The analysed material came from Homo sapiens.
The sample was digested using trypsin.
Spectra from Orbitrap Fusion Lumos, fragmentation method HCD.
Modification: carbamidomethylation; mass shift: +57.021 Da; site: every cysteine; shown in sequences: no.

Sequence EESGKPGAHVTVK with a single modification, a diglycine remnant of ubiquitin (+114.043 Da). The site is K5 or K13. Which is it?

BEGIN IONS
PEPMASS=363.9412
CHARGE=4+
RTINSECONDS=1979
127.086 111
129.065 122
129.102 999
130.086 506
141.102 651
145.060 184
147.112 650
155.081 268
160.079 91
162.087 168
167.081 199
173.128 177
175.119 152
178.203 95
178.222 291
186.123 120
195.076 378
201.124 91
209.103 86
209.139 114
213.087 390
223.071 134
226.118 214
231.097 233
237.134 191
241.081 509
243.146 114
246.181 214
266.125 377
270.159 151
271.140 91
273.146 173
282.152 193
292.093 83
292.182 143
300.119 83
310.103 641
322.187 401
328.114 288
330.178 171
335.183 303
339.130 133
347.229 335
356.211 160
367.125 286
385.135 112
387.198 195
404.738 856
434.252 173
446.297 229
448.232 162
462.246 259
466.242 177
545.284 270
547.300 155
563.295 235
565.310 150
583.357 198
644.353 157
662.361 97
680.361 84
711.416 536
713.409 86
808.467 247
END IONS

K5 is the modified position, so the peptide reads EESGK[GG]PGAHVTVK. The signal assigned to y1 at 147.112, y8^2+ at 404.738 and y7 at 711.416 is compatible with K5 and not with K13.

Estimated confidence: confident, 99%
Peaks accounted for: {"y1": 147.11, "y2": 246.18, "y3": 347.23, "y4": 446.30, "y5": 583.36, "y5^2+": 292.18, "y7": 711.42, "y7^2+": 356.21, "y8": 808.47, "y8^2+": 404.74, "y8^3+": 270.16, "y12^2+": 662.36, "y1-H2O": 129.10, "y1-NH3": 130.09, "b2-H2O": 241.08, "b3-H2O": 328.11, "b4-H2O": 385.14, "a2": 231.10, "internal PGA": 226.12, "internal GAH": 266.13, "internal SGK[GG]": 387.20, "internal PGAHV": 462.25, "internal PGAHVT": 563.30}